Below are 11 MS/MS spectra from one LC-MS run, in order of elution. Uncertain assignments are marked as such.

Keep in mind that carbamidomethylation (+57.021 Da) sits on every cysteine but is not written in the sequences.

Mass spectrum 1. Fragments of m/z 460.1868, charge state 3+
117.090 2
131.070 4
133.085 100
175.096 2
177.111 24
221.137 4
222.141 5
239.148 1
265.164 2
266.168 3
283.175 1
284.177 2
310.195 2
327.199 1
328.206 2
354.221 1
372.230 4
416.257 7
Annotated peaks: 177.111 b3²⁺
Candidate sequences:
- [Gln->pyro-Glu]-QKLMSLS[Phospho]EGS[Phospho]R - outside chance, 25%
- [Gln->pyro-Glu]-QKLMS[Phospho]LSEGS[Phospho]R - outside chance, 20%
- [Gln->pyro-Glu]-QKLMS[Phospho]LS[Phospho]EGSR - outside chance, 15%
The site of the modification is ambiguous.

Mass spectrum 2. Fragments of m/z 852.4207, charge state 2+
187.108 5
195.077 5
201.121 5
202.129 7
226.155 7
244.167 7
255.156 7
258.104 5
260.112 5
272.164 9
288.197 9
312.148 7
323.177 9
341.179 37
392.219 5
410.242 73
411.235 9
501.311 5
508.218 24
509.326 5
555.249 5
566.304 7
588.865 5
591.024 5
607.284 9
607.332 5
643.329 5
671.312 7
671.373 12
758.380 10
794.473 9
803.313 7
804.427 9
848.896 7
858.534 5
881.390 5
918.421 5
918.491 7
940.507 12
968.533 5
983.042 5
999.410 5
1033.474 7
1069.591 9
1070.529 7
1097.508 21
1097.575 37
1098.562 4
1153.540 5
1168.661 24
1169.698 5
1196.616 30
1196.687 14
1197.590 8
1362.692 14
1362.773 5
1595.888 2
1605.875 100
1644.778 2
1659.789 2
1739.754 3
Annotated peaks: 244.167 y2 | 508.218 y4 | 607.284 y5 | 758.380 b7 | 968.533 b9 | 1097.575 b10 | 1196.616 b11 | 226.155 y2-H2O | 410.242 y4-H3PO4 | 555.249 b5-NH3 | 1362.692 b13-H3PO4
Candidate sequences:
- RDQTAVSPLEVPS[Phospho]PK - probable, 90%

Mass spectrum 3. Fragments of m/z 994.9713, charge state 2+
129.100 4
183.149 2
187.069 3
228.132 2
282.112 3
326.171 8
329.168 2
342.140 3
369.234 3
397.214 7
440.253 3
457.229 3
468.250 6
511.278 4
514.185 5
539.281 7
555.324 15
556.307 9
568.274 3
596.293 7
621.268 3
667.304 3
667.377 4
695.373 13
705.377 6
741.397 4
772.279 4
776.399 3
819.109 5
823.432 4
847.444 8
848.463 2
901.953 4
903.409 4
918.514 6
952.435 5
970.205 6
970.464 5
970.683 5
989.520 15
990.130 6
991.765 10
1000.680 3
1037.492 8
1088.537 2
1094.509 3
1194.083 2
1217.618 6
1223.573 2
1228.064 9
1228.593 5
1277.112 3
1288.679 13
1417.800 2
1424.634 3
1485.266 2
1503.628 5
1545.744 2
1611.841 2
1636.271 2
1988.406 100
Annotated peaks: 705.377 y6 | 776.399 y7 | 847.444 y8 | 989.520 y10 | 1217.618 y12 | 1288.679 y13 | 1545.744 y15 | 901.953 y18²⁺ | 187.069 b2 | 129.100 y1-H2O
Candidate sequences:
- DAAEGQEAEVAAAATEEAKK - probable, 90%

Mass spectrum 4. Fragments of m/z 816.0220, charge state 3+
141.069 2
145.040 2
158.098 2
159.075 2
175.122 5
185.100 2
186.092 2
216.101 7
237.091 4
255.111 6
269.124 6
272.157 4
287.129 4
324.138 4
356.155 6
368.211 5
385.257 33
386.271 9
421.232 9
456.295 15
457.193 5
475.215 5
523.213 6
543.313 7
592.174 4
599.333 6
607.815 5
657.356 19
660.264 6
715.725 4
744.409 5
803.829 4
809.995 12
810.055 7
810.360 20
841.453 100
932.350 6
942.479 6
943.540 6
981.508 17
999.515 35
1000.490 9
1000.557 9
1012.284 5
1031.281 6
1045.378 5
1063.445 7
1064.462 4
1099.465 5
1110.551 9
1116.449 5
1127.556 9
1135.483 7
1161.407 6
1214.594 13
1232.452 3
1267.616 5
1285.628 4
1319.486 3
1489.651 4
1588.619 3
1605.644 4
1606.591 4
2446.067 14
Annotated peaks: 175.122 y1 | 385.257 y3 | 456.295 y4 | 657.356 y6 | 744.409 y7 | 841.453 y8 | 421.232 y8²⁺ | 999.515 y10 | 1214.594 y12 | 607.815 y12²⁺ | 1285.628 y13 | 1161.407 b11 | 1232.452 b12 | 1319.486 b13 | 981.508 y10-H2O | 1110.551 y11-NH3 | 1267.616 y13-H2O | 255.111 b3-H2O | 356.155 b4-H2O | 1063.445 b11-H3PO4 | 810.360 prec-NH3³⁺ | 2446.067 prec
Candidate sequences:
- NASTSSDMS[Phospho]SLASQGTPSNSAPLR - outside chance, 25%
- NAS[Phospho]TSSDMSSLASQGTPSNSAPLR - outside chance, 20%
- NASTSS[Phospho]DMSSLASQGTPSNSAPLR - outside chance, 15%
- NASTSSDMSS[Phospho]LASQGTPSNSAPLR - outside chance, 15%
The site of the modification is ambiguous.

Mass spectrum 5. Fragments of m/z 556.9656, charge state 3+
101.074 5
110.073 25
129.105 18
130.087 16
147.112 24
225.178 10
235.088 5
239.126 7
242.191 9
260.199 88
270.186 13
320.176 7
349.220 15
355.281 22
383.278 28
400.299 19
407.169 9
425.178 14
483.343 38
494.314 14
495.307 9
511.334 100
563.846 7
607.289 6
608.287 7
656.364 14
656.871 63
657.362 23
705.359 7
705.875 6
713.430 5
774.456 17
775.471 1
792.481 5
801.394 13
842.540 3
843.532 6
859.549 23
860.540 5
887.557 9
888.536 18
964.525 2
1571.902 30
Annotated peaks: 147.112 y1 | 260.199 y2 | 383.278 b3 | 511.334 b4 | 792.481 b7 | 705.359 b12²⁺ | 130.087 y1-NH3 | 494.314 b4-NH3 | 774.456 b7-H2O | 887.557 b8-H2O | 888.536 b8-NH3 | 656.364 b12-H3PO4²⁺ | 355.281 a3 | 483.343 a4 | 110.073 immonium H
Candidate sequences:
- RLLQPPSLHT[Phospho]ADIK - favoured, 75%
- RLLQPPS[Phospho]LHTADIK - outside chance, 15%
The site of the modification is ambiguous.

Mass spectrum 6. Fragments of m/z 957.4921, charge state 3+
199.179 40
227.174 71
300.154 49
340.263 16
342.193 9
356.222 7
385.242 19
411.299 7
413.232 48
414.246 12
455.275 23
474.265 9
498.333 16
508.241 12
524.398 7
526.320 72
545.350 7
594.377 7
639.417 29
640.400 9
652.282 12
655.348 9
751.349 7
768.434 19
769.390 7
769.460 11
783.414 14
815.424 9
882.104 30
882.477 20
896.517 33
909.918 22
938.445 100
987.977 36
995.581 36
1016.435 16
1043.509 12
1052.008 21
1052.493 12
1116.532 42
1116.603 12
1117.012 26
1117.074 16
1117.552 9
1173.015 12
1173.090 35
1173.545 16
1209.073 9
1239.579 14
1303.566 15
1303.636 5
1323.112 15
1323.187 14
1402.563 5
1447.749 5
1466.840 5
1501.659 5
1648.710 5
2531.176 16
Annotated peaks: 508.241 y4 | 1016.435 y9 | 1303.566 y12 | 652.282 y12²⁺ | 751.349 y14²⁺ | 938.445 y18²⁺ | 987.977 y19²⁺ | 1052.008 y20²⁺ | 1116.532 y21²⁺ | 1173.090 y22²⁺ | 2531.176 y24 | 882.104 y25³⁺ | 227.174 b2 | 340.263 b3 | 526.320 b5 | 639.417 b6 | 896.517 b8 | 995.581 b9 | 1043.509 y20-NH3²⁺ | 199.179 a2 | 300.154 int(LDA)
Candidate sequences:
- IILDAIEQVGGIFVVTADHGNAEDM[Oxidation]VK - probable, 90%

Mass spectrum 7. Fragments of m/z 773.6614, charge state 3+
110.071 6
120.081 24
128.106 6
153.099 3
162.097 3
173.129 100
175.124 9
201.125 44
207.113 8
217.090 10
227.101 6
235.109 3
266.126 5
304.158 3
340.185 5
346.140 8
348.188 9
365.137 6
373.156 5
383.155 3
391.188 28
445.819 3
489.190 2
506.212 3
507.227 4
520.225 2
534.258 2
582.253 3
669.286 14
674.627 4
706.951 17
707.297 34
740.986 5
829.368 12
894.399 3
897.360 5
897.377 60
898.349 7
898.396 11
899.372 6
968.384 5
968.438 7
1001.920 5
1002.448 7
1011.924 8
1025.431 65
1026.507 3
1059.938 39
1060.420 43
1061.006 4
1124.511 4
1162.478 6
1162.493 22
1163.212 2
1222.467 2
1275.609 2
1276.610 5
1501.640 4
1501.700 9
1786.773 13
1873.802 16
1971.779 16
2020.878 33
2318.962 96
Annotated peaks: 304.158 y2 | 391.188 y3 | 506.212 y4 | 669.286 y5 | 897.377 y7 | 1025.431 y9 | 1162.493 y10 | 1501.700 y13 | 1971.779 y17 | 1059.938 y18²⁺ | 706.951 y18³⁺ | 201.125 b2 | 348.188 b3 | 489.190 y4-NH3 | 829.368 y15-H3PO4²⁺ | 1786.773 y16-H3PO4 | 1873.802 y17-H3PO4 | 2020.878 y18-H3PO4 | 1501.640 b14-H2O | 173.129 a2 | 740.986 prec-H3PO4³⁺ | 2318.962 prec | 207.113 int(FS-CO) | 227.101 int(PE) | 235.109 int(FS) | 266.126 int(HGA) | 340.185 int(PEL) | 110.071 immonium H | 120.081 immonium F
Candidate sequences:
- TVFSESS[Phospho]PELHGAPMYDSER - uncertain, 55%
- TVFSES[Phospho]SPELHGAPMYDSER - uncertain, 40%
The site of the modification is ambiguous.

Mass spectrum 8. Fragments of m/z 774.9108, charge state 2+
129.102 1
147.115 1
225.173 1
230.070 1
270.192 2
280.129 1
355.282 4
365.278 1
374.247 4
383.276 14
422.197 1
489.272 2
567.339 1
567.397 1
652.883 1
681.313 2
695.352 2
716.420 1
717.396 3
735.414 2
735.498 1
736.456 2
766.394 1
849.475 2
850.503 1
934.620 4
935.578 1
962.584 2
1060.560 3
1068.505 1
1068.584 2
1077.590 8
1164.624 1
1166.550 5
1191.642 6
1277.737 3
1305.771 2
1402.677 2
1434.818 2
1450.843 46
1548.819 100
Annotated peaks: 147.115 y1 | 374.247 y3 | 489.272 y4 | 1166.550 y10 | 270.192 b2 | 383.276 b3 | 1060.560 b9 | 129.102 y1-H2O | 1068.584 y10-H3PO4 | 962.584 b9-H3PO4 | 1077.590 b10-H3PO4 | 1191.642 b11-H3PO4 | 652.883 b12-H3PO4²⁺ | 355.282 a3 | 766.394 prec-NH3²⁺ | 1548.819 prec
Candidate sequences:
- RLIPSVS[Phospho]NIDNLK - uncertain, 50%
- RLIPS[Phospho]VSNIDNLK - uncertain, 45%
The site of the modification is ambiguous.

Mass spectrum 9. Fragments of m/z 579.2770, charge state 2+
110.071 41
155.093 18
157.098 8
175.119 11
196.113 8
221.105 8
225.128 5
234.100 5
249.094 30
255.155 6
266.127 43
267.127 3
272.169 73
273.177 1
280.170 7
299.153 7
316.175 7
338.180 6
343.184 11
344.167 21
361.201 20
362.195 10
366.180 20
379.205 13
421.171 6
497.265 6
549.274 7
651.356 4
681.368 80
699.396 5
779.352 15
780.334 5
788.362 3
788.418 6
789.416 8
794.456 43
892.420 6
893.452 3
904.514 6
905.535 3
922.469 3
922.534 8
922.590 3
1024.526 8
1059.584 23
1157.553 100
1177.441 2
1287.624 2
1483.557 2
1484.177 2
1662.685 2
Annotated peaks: 175.119 y1 | 272.169 y2 | 779.352 y7 | 892.420 y8 | 266.127 b2 | 379.205 b3 | 681.368 y7-H3PO4 | 794.456 y8-H3PO4 | 249.094 b2-NH3 | 361.201 b3-H2O | 788.418 b8-H3PO4 | 157.098 int(VG) | 110.071 immonium H
Candidate sequences:
- HQLPSVGS[Phospho]PR - favoured, 80%
- HQLPS[Phospho]VGSPR - outside chance, 10%
The site of the modification is ambiguous.

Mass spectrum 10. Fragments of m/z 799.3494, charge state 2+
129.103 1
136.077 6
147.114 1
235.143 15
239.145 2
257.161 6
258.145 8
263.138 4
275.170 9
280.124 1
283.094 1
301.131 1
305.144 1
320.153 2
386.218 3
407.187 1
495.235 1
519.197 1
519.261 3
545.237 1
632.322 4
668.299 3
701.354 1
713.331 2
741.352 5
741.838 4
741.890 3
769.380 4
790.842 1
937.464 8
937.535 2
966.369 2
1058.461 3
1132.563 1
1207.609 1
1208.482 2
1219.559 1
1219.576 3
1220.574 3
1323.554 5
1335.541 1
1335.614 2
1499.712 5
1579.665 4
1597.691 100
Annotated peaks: 147.114 y1 | 275.170 y2 | 632.322 y5 | 769.380 y6 | 937.464 y8 | 1335.541 y12 | 263.138 b2 | 407.187 b4 | 966.369 b9 | 1208.482 b11 | 129.103 y1-H2O | 257.161 y2-H2O | 258.145 y2-NH3 | 235.143 a2 | 790.842 prec-NH3²⁺ | 1597.691 prec | 136.077 immonium Y
Candidate sequences:
- YVGSSS[Phospho]PAHLEDQK - favoured, 70%
- YVGSS[Phospho]SPAHLEDQK - outside chance, 25%
The site of the modification is ambiguous.

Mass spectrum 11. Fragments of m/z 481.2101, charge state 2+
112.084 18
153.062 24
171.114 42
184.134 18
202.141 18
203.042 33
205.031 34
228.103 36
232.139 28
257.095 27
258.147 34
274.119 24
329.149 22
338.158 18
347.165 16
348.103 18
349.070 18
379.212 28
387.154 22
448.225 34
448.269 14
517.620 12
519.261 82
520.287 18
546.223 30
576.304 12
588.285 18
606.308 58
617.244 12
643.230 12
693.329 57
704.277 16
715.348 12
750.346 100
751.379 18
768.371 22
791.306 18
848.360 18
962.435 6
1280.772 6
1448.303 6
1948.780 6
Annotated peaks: 232.139 y2 | 379.212 y3 | 617.244 y5 | 704.277 y6 | 791.306 y7 | 171.114 b2 | 258.147 b3 | 448.225 y4-H3PO4 | 519.261 y5-H3PO4 | 606.308 y6-H3PO4 | 693.329 y7-H3PO4 | 347.165 y7-H3PO4²⁺ | 387.154 y7-H2O²⁺ | 750.346 y8-H3PO4
Candidate sequences:
- LGSSAS[Phospho]FGR - secure, 99%

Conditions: Sample conditions: organism: Hordeum vulgare; material: seed embryo; extract: phosphopeptide enrichment (HAMMOC). Proteins were subjected to digestion with trypsin. Instrument used: TripleTOF 5600.